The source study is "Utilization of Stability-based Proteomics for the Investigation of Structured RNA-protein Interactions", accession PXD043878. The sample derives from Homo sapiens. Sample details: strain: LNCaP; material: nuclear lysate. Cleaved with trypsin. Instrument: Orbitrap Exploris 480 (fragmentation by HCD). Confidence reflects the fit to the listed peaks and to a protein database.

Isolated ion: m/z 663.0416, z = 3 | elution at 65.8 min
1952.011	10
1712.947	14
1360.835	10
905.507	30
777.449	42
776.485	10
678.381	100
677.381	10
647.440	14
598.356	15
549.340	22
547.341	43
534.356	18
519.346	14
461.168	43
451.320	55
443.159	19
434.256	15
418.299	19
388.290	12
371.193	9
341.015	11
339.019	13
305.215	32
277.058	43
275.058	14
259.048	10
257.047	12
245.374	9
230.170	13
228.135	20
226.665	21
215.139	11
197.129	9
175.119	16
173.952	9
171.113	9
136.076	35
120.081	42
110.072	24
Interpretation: [TMTpro]-ELMVQLEELM[Oxidation]K[TMTpro] - 99%
Modifications: a TMTpro tag on the N-terminus, oxidation on M10 and a TMTpro tag on K11; Elemental formula: C75[13C]14H153N15[15N]4O26S2; Monoisotopic mass: 1986.1027 Da; Explained intensity: 45%; Cleavages seen: 7 of 10; Neutral mass: 1986.103 Da
Fragment matches: 305.215 -> tag ion; 371.193 -> QLE internal; 434.256 -> b1; 451.320 -> y1; 519.346 -> a2; 534.356 -> y2-CH4SO; 547.341 -> b2; 598.356 -> y2; 647.440 -> y3-CH4SO; 678.381 -> b3; 776.485 -> y4-CH4SO; 777.449 -> b4; 905.507 -> b5